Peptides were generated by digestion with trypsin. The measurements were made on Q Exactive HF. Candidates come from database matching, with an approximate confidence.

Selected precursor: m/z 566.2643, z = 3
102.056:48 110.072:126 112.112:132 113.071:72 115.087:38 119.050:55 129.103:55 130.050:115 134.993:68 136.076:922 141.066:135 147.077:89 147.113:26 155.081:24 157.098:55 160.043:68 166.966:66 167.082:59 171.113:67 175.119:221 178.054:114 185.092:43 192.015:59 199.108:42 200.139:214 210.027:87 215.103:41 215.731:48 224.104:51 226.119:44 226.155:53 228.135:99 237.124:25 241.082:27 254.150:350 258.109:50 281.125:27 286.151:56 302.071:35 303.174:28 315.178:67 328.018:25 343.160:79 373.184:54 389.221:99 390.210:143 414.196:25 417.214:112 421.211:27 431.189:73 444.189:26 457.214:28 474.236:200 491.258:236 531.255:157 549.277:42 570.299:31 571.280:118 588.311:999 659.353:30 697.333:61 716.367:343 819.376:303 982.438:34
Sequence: [+26.0157]-GGLYGGPSYCGAPTSQR
Certainty: toss-up
Assignments:
588.311 → y5
136.076 → immonium Y
254.150 → b3
716.367 → y7
819.376 → y8
491.258 → y4
175.119 → y1
474.236 → b5
531.255 → b6
390.210 → y3
141.066 → b2
571.280 → y5-NH3
417.214 → b4
389.221 → a4
113.071 → a2
171.113 → GL internal
697.333 → b8-H2O
167.082 → PS-H2O internal
286.151 → y2-NH3
157.098 → PS-CO internal
373.184 → y3-NH3
226.155 → a3
226.119 → GAP internal
185.092 → PS internal
199.108 → PT internal
982.438 → y9
570.299 → y5-H2O
659.353 → y6
303.174 → y2
237.124 → y4-H2O^2+
414.196 → PTSQ internal
155.081 → GP internal